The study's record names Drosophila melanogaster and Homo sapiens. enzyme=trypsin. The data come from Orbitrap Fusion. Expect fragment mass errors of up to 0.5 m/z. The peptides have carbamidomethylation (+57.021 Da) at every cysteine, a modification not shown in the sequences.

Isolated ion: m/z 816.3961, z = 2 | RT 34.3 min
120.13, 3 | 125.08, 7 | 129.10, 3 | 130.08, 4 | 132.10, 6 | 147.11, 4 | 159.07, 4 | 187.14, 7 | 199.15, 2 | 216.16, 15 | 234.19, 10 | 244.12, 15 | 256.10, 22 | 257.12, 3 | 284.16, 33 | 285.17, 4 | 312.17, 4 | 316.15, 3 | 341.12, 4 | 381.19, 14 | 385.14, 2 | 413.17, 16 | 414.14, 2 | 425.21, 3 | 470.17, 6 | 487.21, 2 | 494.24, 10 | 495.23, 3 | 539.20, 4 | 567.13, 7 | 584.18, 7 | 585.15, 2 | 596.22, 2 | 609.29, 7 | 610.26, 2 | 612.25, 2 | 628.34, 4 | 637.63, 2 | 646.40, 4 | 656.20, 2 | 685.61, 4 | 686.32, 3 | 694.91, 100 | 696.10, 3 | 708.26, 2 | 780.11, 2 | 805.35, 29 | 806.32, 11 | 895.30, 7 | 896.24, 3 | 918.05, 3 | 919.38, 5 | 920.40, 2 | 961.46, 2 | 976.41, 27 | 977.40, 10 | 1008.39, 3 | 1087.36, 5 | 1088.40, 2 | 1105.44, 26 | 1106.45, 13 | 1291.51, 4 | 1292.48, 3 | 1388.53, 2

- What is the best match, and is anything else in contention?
  GWPWEGNPVDIFSK
ID confidence: firm
Other candidates: nothing close

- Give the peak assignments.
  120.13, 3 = immonium F | 125.08, 7 = n/a | 129.10, 3 = y1-H2O | 130.08, 4 = y1-NH3 | 132.10, 6 = n/a | 147.11, 4 = y1 | 159.07, 4 = immonium W | 187.14, 7 = n/a | 199.15, 2 = n/a | 216.16, 15 = a2 or y2-H2O | 234.19, 10 = y2 | 244.12, 15 = b2 | 256.10, 22 = n/a | 257.12, 3 = n/a | 284.16, 33 = n/a | 285.17, 4 = n/a | 312.17, 4 = n/a | 316.15, 3 = n/a | 341.12, 4 = b3 | 381.19, 14 = y3 | 385.14, 2 = n/a | 413.17, 16 = n/a | 414.14, 2 = n/a | 425.21, 3 = n/a | 470.17, 6 = n/a | 487.21, 2 = n/a | 494.24, 10 = y4 | 495.23, 3 = y4 M+1 | 539.20, 4 = n/a | 567.13, 7 = n/a | 584.18, 7 = n/a | 585.15, 2 = n/a | 596.22, 2 = n/a | 609.29, 7 = y5 | 610.26, 2 = y5 M+1 | 612.25, 2 = n/a | 628.34, 4 = a5 | 637.63, 2 = n/a | 646.40, 4 = y11²⁺ | 656.20, 2 = b5 | 685.61, 4 = n/a | 686.32, 3 = n/a | 694.91, 100 = y12²⁺ | 696.10, 3 = n/a | 708.26, 2 = y6 | 780.11, 2 = n/a | 805.35, 29 = y7 | 806.32, 11 = y7 M+1 | 895.30, 7 = n/a | 896.24, 3 = n/a | 918.05, 3 = n/a | 919.38, 5 = y8 | 920.40, 2 = y8 M+1 | 961.46, 2 = n/a | 976.41, 27 = y9 | 977.40, 10 = y9 M+1 | 1008.39, 3 = n/a | 1087.36, 5 = n/a | 1088.40, 2 = n/a | 1105.44, 26 = y10 | 1106.45, 13 = y10 M+1 | 1291.51, 4 = y11 | 1292.48, 3 = y11 M+1 | 1388.53, 2 = y12

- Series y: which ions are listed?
  y1, y2, y3, y4, y5, y6, y7, y8, y9, y10, y11 and y12.

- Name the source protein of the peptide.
  Hyrax (hyx, Q9VHI1, Drosophila melanogaster), residues 466 to 479.

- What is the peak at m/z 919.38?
  The peak at m/z 919.38 belongs to y8, i.e. the last 8 residues (NPVDIFSK), charge 1+.

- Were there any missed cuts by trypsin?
  No site was missed.